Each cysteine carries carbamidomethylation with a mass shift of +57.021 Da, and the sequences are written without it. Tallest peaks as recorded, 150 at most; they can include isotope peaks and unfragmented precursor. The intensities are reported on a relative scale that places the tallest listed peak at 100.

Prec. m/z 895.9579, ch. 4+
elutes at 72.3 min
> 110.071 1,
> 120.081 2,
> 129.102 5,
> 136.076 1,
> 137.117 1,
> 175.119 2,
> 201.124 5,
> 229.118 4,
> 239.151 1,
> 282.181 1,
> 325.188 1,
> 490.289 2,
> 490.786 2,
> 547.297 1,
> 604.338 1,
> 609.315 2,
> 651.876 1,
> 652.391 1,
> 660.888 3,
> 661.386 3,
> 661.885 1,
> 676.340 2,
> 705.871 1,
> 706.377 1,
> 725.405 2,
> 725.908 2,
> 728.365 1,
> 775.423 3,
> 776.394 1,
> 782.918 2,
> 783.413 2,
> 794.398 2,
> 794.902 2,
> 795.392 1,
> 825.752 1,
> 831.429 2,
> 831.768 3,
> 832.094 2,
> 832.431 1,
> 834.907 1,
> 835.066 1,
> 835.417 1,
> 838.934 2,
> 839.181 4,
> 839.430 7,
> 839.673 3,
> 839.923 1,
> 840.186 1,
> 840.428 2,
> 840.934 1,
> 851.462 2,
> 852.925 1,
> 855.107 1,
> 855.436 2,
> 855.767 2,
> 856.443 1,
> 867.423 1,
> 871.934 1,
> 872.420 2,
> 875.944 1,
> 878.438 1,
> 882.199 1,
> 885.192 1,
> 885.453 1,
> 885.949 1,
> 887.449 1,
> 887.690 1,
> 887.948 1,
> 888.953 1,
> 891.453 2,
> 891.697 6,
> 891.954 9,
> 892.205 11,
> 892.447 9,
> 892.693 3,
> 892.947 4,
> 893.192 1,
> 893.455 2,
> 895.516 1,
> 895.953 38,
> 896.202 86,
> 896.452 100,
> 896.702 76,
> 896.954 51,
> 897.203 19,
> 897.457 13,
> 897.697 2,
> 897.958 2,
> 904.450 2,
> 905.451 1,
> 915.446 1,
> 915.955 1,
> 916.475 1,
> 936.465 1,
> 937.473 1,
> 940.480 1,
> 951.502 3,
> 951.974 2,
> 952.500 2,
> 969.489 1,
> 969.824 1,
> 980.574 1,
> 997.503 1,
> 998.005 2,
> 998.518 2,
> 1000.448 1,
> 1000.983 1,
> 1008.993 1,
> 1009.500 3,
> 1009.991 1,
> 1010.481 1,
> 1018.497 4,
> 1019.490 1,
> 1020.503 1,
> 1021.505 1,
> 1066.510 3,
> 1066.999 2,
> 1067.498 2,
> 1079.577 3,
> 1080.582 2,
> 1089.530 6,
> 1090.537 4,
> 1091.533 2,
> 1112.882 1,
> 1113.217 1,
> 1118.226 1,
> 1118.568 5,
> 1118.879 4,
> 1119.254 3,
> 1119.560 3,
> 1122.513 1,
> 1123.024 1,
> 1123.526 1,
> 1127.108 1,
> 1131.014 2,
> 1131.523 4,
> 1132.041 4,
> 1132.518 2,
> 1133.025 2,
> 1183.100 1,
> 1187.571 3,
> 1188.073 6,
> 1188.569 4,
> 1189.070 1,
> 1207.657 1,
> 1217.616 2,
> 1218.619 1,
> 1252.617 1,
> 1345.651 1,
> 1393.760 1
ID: VEPLRNELQKLEDDAKDNQQKANEVEQMIR (prob. 0.99)
Mods: none
Monoisotopic mass: 3579.7951 Da
Mass error: +2.1 ppm
Share of listed intensity explained: 67%
Cleavages seen: 17 of 29
Species: Homo sapiens
Residues the ladder does not order: V1-E2, P3-Q9, D14-A15, K16-D17, N18-Q19, Q27-I29
Peak annotations: y1 175.119 | a2 201.124 | b2 229.118 | y4 547.297 | b10(2+) 604.338 | y10(2+) 609.315 | b11-H2O(2+) 651.876 | b11(2+) 660.888 | b11(2+)+i 661.386 | b11(2+)+2i 661.885 | y5 676.340 | b12(2+) 725.405 | b12(2+)+i 725.908 | y12-H2O(2+) 728.365 | y6 775.423 | b13(2+) 782.918 | b13(2+)+i 783.413 | y13(2+) 794.398 | y13(2+)+i 794.902 | b21(3+) 831.429 | b21(3+)+i 831.768 | b22(3+) 855.107 | b22(3+)+i 855.436 | b22(3+)+2i 855.767 | b15-NH3(2+) 867.423 | b15(2+) 875.944 | prec-H2O(4+) 891.453 | prec-NH3(4+) 891.697 | prec-NH3(4+)+i 891.954 | prec-NH3(4+)+2i 892.205 | prec(4+) 895.953 | prec(4+)+i 896.202 | prec(4+)+2i 896.452 | prec(4+)+3i 896.702 | y7 904.450 | y7+i 905.451 | y15(2+) 915.955 | b17(2+) 997.503 | y17(2+) 1008.993 | y8 1018.497 | y18(2+) 1066.510 | b9 1079.577 | b9+i 1080.582 | y9 1089.530 | y9+i 1090.537 | y9+2i 1091.533 | y28(3+) 1118.226 | b19(2+) 1118.568 | y19-NH3(2+) 1122.513 | y19-NH3(2+)+i 1123.024 | y19-NH3(2+)+2i 1123.526 | y19(2+) 1131.014 | y19(2+)+i 1131.523 | y20(2+) 1187.571 | y20(2+)+i 1188.073 | y20(2+)+2i 1188.569 | y20(2+)+3i 1189.070 | b10 1207.657 | y10 1217.616 | y10+i 1218.619

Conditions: Material from Homo sapiens was analysed. The sample: extract: whole proteome; method: triplex SILAC (light/medium/heavy), basic reversed-phase fractionation, Q Exactive; silac mix: light DMSO, medium lenalidomide 1 uM, heavy lenalidomide 10 uM; fraction: 03. Digestion: trypsin. Peptides were fragmented with HCD.